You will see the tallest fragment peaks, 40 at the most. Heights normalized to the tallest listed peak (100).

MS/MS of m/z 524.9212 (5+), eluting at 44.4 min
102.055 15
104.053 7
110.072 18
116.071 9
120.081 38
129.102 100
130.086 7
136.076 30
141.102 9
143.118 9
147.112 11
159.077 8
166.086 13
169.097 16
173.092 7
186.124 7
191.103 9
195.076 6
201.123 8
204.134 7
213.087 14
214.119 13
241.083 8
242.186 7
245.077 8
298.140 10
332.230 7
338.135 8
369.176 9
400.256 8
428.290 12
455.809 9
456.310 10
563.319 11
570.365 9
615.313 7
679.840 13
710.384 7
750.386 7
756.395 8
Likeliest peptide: ADKEIEDLKIKVVDLAGVKKPALK, probability 60%
Precursor neutral mass: 2619.570 Da
Ion assignments: 102.06: immonium E, 129.10: y1-H2O, 130.09: y1-NH3, 147.11: y1, 159.08: a2, 242.19: y2-H2O, 298.14: b3-NH3, 428.29: y4, 456.31: y9^2, 570.37: y11^2

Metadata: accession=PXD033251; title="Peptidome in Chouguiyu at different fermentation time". The sample was prepared from Siniperca chuatsi. The sample: material: fermented fish (Chouguiyu); treatment: spontaneous fermentation; time: 8 days fermentation; extract: peptide extract (0.01 M HCl, ethanol deproteinised). There was no protease digestion in this experiment. Fragment spectra were generated by HCD and measured on Q Exactive HF.